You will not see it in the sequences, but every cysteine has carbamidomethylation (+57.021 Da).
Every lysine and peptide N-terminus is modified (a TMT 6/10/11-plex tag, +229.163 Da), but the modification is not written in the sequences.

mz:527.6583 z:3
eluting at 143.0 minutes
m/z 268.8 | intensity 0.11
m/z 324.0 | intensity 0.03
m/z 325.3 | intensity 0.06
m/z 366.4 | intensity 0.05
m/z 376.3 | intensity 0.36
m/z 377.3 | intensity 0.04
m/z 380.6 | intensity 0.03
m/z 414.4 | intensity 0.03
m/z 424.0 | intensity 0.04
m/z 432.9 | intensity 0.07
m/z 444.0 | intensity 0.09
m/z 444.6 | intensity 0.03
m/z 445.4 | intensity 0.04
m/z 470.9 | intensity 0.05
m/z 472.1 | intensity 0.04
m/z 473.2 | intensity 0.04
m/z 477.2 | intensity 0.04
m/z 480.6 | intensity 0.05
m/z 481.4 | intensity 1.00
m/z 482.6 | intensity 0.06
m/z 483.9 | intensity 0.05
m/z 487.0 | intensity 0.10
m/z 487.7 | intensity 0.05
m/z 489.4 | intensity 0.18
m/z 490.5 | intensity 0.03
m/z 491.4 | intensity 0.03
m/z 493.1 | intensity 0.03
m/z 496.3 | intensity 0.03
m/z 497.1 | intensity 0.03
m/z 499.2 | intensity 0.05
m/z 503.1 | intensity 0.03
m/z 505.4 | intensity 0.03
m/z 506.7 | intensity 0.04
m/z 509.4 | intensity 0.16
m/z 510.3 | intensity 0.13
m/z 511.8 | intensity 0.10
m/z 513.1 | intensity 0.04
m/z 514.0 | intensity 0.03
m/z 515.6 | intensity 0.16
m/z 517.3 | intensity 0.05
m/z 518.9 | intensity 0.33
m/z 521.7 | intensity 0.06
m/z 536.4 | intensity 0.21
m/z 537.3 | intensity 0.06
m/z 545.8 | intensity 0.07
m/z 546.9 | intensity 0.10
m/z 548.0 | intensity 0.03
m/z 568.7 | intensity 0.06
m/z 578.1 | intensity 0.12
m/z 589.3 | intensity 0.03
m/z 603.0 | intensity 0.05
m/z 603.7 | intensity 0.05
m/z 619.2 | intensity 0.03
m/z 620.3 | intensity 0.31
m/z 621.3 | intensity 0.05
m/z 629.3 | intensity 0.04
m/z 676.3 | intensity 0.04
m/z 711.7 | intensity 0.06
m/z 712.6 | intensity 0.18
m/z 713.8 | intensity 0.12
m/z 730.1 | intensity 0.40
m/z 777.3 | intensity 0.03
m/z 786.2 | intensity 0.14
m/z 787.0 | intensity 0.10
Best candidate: RLFLSDMIK
ID confidence: confident
PTMs: only the fixed ones
Theoretical neutral mass: 1579.9526 Da
Explained intensity: 33%
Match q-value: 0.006
Peaks accounted for:
m/z 268.8 | intensity 0.11 | assignment ?
m/z 324.0 | intensity 0.03 | assignment ?
m/z 325.3 | intensity 0.06 | assignment ?
m/z 366.4 | intensity 0.05 | assignment ?
m/z 376.3 | intensity 0.36 | assignment y1
m/z 377.3 | intensity 0.04 | assignment y1 isotope
m/z 380.6 | intensity 0.03 | assignment ?
m/z 414.4 | intensity 0.03 | assignment ?
m/z 424.0 | intensity 0.04 | assignment ?
m/z 432.9 | intensity 0.07 | assignment ?
m/z 444.0 | intensity 0.09 | assignment ?
m/z 444.6 | intensity 0.03 | assignment ?
m/z 445.4 | intensity 0.04 | assignment ?
m/z 470.9 | intensity 0.05 | assignment ?
m/z 472.1 | intensity 0.04 | assignment ?
m/z 473.2 | intensity 0.04 | assignment ?
m/z 477.2 | intensity 0.04 | assignment ?
m/z 480.6 | intensity 0.05 | assignment ?
m/z 481.4 | intensity 1.00 | assignment b6++
m/z 482.6 | intensity 0.06 | assignment ?
m/z 483.9 | intensity 0.05 | assignment ?
m/z 487.0 | intensity 0.10 | assignment ?
m/z 487.7 | intensity 0.05 | assignment ?
m/z 489.4 | intensity 0.18 | assignment y2
m/z 490.5 | intensity 0.03 | assignment y2 isotope
m/z 491.4 | intensity 0.03 | assignment ?
m/z 493.1 | intensity 0.03 | assignment ?
m/z 496.3 | intensity 0.03 | assignment ?
m/z 497.1 | intensity 0.03 | assignment ?
m/z 499.2 | intensity 0.05 | assignment ?
m/z 503.1 | intensity 0.03 | assignment ?
m/z 505.4 | intensity 0.03 | assignment ?
m/z 506.7 | intensity 0.04 | assignment ?
m/z 509.4 | intensity 0.16 | assignment ?
m/z 510.3 | intensity 0.13 | assignment ?
m/z 511.8 | intensity 0.10 | assignment ?
m/z 513.1 | intensity 0.04 | assignment ?
m/z 514.0 | intensity 0.03 | assignment ?
m/z 515.6 | intensity 0.16 | assignment ?
m/z 517.3 | intensity 0.05 | assignment ?
m/z 518.9 | intensity 0.33 | assignment ?
m/z 521.7 | intensity 0.06 | assignment ?
m/z 536.4 | intensity 0.21 | assignment ?
m/z 537.3 | intensity 0.06 | assignment ?
m/z 545.8 | intensity 0.07 | assignment ?
m/z 546.9 | intensity 0.10 | assignment b7++
m/z 548.0 | intensity 0.03 | assignment ?
m/z 568.7 | intensity 0.06 | assignment ?
m/z 578.1 | intensity 0.12 | assignment ?
m/z 589.3 | intensity 0.03 | assignment ?
m/z 603.0 | intensity 0.05 | assignment ?
m/z 603.7 | intensity 0.05 | assignment ?
m/z 619.2 | intensity 0.03 | assignment ?
m/z 620.3 | intensity 0.31 | assignment y3
m/z 621.3 | intensity 0.05 | assignment y3 isotope
m/z 629.3 | intensity 0.04 | assignment ?
m/z 676.3 | intensity 0.04 | assignment ?
m/z 711.7 | intensity 0.06 | assignment ?
m/z 712.6 | intensity 0.18 | assignment ?
m/z 713.8 | intensity 0.12 | assignment ?
m/z 730.1 | intensity 0.40 | assignment ?
m/z 777.3 | intensity 0.03 | assignment ?
m/z 786.2 | intensity 0.14 | assignment ?
m/z 787.0 | intensity 0.10 | assignment ?

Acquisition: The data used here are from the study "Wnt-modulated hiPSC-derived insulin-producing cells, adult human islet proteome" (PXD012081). Sample source (organism): Homo sapiens. Experimental condition: run type: fraction series; material: hiPSC-derived pancreatic endocrine cells and adult pancreatic islets (mixed in TMT pool); extract: basic pH reversed-phase peptide fraction. The proteins were cleaved with trypsin. The measurements used Orbitrap Fusion as the mass spectrometer and CID for fragmentation. The fragment scans are low resolution (about ±0.5 m/z).